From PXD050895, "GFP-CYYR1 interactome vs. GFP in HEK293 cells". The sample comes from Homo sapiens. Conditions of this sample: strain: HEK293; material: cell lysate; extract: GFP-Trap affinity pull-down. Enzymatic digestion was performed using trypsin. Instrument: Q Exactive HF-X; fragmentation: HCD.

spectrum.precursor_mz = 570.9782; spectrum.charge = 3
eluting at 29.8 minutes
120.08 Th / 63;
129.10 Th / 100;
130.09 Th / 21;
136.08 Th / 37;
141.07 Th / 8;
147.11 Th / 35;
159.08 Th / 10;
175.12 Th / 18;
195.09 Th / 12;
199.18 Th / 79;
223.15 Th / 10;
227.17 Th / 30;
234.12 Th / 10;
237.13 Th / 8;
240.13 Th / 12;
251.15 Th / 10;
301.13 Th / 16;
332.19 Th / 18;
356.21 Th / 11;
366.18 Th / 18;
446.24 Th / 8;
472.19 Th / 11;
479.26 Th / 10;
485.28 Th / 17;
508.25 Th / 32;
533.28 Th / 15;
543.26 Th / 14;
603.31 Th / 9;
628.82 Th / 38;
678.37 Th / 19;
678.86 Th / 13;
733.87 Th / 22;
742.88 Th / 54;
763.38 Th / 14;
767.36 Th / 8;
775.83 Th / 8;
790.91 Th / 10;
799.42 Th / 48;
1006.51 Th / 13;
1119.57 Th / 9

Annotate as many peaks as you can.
[(147.11, "y1 +K"), (332.19, "y3 +GQ"), (763.38, "y7"), (446.24, "y8 2+ +K"), (1006.51, "y9 +D"), (1119.57, "y10 +I"), (628.82, "y11 2+ +H"), (678.37, "y12 2+ +V"), (742.88, "y13 2+ +E"), (799.42, "y14 2+ +L"), (533.28, "y14 3+"), (227.17, "b2 +IL"), (356.21, "b3 +E"), (129.10, "y1-H2O"), (130.09, "y1-NH3"), (733.87, "y13-H2O 2+"), (790.91, "y14-NH3 2+"), (199.18, "a2"), (223.15, "internal-HI-CO"), (237.13, "internal-VH"), (251.15, "internal-HI"), (366.18, "internal-EVH"), (479.26, "internal-LEVH")]

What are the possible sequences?
ILEVHIDKGMKDGQK 99%